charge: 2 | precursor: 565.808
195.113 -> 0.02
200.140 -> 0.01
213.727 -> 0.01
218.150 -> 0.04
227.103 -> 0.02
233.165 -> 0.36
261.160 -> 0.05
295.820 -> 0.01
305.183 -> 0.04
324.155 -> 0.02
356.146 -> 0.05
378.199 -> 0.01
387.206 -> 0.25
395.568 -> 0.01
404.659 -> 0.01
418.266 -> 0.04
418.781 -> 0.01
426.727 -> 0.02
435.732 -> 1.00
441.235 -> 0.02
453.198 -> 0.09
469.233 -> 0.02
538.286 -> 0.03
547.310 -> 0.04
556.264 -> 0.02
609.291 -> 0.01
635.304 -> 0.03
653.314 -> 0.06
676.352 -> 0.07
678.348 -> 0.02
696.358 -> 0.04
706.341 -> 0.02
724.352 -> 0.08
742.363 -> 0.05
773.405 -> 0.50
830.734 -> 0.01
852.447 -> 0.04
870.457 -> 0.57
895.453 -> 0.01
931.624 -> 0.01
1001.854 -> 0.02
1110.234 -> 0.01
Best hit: FIPPEEISAK (0.99)
Modifications: none
Formula: C53H83N11O16
Calculated mass: 1129.6019 Da
Matched intensity: 89%
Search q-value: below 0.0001
Source protein: Phytoene desaturase (CT0807, Q8KE83)
Neutral mass: 1129.601 Da
Stretches of unproven order: F1-I2, A9-K10
Ions assigned:
195.113 -> 0.02 (internal-PP)
200.140 -> 0.01 (y2-H2O)
213.727 -> 0.01 (?)
218.150 -> 0.04 (y2)
227.103 -> 0.02 (internal-PE)
233.165 -> 0.36 (a2)
261.160 -> 0.05 (b2)
295.820 -> 0.01 (?)
305.183 -> 0.04 (y3)
324.155 -> 0.02 (internal-PPE)
356.146 -> 0.05 (internal-PEE)
378.199 -> 0.01 (y7-H2O++)
387.206 -> 0.25 (y7++)
395.568 -> 0.01 (?)
404.659 -> 0.01 (?)
418.266 -> 0.04 (y4)
418.781 -> 0.01 (?)
426.727 -> 0.02 (y8-H2O++)
435.732 -> 1.00 (y8++)
441.235 -> 0.02 (?)
453.198 -> 0.09 (internal-PPEE)
469.233 -> 0.02 (internal-PEEI)
538.286 -> 0.03 (?)
547.310 -> 0.04 (y5)
556.264 -> 0.02 (internal-PEEIS)
609.291 -> 0.01 (?)
635.304 -> 0.03 (?)
653.314 -> 0.06 (internal-PPEEIS)
676.352 -> 0.07 (y6)
678.348 -> 0.02 (?)
696.358 -> 0.04 (?)
706.341 -> 0.02 (?)
724.352 -> 0.08 (?)
742.363 -> 0.05 (?)
773.405 -> 0.50 (y7)
830.734 -> 0.01 (?)
852.447 -> 0.04 (y8-H2O)
870.457 -> 0.57 (y8)
895.453 -> 0.01 (b8-H2O)
931.624 -> 0.01 (?)
1001.854 -> 0.02 (?)
1110.234 -> 0.01 (?)

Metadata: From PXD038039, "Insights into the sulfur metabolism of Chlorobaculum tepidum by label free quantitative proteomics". Sample: Chlorobaculum tepidum TLS. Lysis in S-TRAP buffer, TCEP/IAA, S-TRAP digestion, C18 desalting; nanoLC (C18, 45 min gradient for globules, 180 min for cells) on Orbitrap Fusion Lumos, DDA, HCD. Conditions of this sample: material: whole cell lysate; time: 20 hours post incubation. Digestion enzyme: trypsin. The technique used to fragment the peptides was HCD.